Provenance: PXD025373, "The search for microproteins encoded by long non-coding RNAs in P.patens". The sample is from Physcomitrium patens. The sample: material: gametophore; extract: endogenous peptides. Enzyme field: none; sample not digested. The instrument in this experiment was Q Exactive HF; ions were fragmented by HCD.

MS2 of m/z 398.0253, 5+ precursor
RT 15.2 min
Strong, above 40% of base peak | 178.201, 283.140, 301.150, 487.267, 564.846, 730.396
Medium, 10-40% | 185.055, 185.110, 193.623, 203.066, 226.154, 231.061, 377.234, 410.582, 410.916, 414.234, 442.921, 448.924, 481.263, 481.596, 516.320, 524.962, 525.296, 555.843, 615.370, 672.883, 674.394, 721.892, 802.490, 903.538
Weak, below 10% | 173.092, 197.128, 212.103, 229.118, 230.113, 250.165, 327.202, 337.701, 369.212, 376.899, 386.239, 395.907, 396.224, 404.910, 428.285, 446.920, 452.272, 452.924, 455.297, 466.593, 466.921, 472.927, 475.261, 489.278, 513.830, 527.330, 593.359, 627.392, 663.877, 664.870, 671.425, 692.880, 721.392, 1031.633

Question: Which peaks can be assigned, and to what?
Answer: 489.278 (y5), 674.394 (y7), 337.701 (y7^2+), 802.490 (y8), 903.538 (y9), 452.272 (y9^2+), 1031.633 (y10), 516.320 (y10^2+), 564.846 (y11^2+), 376.899 (y11^3+), 615.370 (y12^2+), 410.582 (y12^3+), 672.883 (y13^2+), 448.924 (y13^3+), 730.396 (y14^2+), 487.267 (y14^3+), 524.962 (y15^3+), 173.092 (b2), 301.150 (b3), 414.234 (b4), 555.843 (y11-H2O^2+), 663.877 (y13-H2O^2+), 721.392 (y14-H2O^2+), 283.140 (b3-H2O), 396.224 (b4-H2O), 386.239 (a4), 203.066 (internal-DD-CO), 212.103 (internal-TQ-H2O), 226.154 (internal-PK), 229.118 (internal-ID), 230.113 (internal-TQ), 231.061 (internal-DD), 327.202 (internal-TPK), 455.297 (internal-PKTK), 410.916 (y12^3+ isotope), 525.296 (y15^3+ isotope), 721.892 (y14-H2O^2+ isotope)

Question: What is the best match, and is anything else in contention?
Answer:
- ATQIIDDTPKTKGKRSGLG - 0.99

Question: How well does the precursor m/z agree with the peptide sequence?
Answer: The mass error is -0.2 ppm, as the calculated m/z is 398.0254.

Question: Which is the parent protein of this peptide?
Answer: Photosystem II reaction center protein H (psbH, Q6YXN1), residues 2 to 20.

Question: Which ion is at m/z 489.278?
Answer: That's y5 at m/z 489.278, in other words the last 5 residues (RSGLG), charge 1+.

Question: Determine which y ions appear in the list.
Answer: y5, y7, y8, y9, y10, y11, y12, y13, y14 and y15.